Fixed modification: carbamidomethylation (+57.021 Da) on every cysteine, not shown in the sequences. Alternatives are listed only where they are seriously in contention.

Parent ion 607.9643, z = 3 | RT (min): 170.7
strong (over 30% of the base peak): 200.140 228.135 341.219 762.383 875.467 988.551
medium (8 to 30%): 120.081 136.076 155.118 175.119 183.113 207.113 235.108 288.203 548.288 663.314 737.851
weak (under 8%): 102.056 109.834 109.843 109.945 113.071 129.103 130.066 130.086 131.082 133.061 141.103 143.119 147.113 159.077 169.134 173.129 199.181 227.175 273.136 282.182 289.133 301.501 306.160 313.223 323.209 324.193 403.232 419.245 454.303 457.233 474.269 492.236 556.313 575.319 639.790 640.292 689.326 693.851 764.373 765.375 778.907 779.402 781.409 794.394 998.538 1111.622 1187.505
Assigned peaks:
175.119 → y(1)
288.203 → y(2)
403.232 → y(3)
474.269 → y(4)
575.319 → y(5)
779.402 → y(7)
639.790 → y(11)^2+
689.326 → y(12)^2+
737.851 → y(13)^2+
492.236 → y(13)^3+
794.394 → y(14)^2+
235.108 → b(2)
762.383 → y(7)-NH3
207.113 → a(2)
120.081 → imm(F)
136.076 → imm(Y)
640.292 → y(11)^2+ iso1
ID: AYLPVNESFGFTADLR plus a sodium ion in place of a proton (+21.982 Da), site not determined [probable, 90%]
Observed mass: 1820.871 Da

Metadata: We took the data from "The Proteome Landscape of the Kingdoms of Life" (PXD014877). Experimental condition: organism: Gallus gallus; fraction: high-pH fraction 7. Proteolysis: trypsin. Run on Q Exactive, fragmented with HCD.